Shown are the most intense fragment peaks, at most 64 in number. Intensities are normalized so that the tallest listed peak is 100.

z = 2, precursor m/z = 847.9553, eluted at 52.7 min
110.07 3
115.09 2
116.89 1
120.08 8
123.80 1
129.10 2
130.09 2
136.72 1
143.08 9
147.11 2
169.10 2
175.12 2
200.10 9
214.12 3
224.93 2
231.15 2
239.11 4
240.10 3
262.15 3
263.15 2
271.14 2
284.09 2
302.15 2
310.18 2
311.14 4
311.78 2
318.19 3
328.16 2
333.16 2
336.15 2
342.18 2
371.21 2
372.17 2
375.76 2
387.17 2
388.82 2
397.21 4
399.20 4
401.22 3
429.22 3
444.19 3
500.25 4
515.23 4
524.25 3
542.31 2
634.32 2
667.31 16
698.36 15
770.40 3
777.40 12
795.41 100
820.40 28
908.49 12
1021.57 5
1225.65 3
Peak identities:
- a2, 115.09
- immonium F, 120.08
- y1-H2O, 129.10
- y1-NH3, 130.09
- b2, 143.08
- y1, 147.11
- internal AQ, 200.10
- b3, 214.12
- internal AAQ, 271.14
- internal PGF, 302.15
- y2, 310.18
- internal AQQ, 328.16
- internal QGF, 333.16
- b4, 342.18
- y3, 397.21
- internal AAQQ, 399.20
- y6, 698.36
- b8-NH3, 770.40
- y7-H2O, 777.40
- y7, 795.41
- y8, 908.49
- y9, 1021.57
- y11, 1225.65
Candidate peptides: {"AAAQQGFLLPPGFSYK": "99%"}
Monoisotopic mass: 1693.8828 Da | Bond coverage: 11 of 15 | Protein: Transcription factor SOX-5 (SOX5, P35711) | Precursor neutral mass: 1693.896 Da | Order taken from the database: G6-F7, P11-F13

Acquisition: This one is from Homo sapiens. Which fragmentation method? HCD.